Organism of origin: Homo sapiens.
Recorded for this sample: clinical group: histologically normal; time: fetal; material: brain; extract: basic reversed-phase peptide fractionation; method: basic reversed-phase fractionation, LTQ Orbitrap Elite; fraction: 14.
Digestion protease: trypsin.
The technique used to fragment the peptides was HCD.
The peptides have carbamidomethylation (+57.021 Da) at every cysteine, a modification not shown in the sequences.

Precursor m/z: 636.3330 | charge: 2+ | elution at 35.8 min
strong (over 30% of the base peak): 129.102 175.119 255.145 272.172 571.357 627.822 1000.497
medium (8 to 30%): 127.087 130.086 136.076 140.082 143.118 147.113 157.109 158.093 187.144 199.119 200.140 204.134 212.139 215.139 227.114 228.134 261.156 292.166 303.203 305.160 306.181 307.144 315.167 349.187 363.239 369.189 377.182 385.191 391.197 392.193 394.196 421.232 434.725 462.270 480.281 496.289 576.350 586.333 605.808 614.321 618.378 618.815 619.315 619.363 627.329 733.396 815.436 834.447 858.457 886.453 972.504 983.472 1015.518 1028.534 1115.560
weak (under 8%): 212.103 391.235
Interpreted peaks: 175.119 -> y1; 272.172 -> y2; 586.333 -> y5; 733.396 -> y6; 834.447 -> y7; 1028.534 -> y9; 1115.560 -> y10; 394.196 -> b7^2+; 886.453 -> b8; 1000.497 -> b9; 157.109 -> y1-H2O; 158.093 -> y1-NH3; 255.145 -> y2-NH3; 369.189 -> y3-NH3; 227.114 -> b2-NH3; 385.191 -> b7-H2O^2+; 434.725 -> b8-H2O^2+; 983.472 -> b9-NH3; 858.457 -> a8; 972.504 -> a9; 627.329 -> parent-H2O^2+; 627.822 -> parent-NH3^2+; 212.103 -> int. NP; 315.167 -> int. TVN
Peptide matches:
* RSGHTFTVNPR 99%
Modifications: none
Molecular formula: C54H86N20O16
Error: -1.3 ppm
Backbone bonds with an ion: 9 of 10
From protein: Phostensin (PPP1R18, Q6NYC8)
Residues: 467-477
Protein's organism: Homo sapiens
Order taken from the database: G3-H4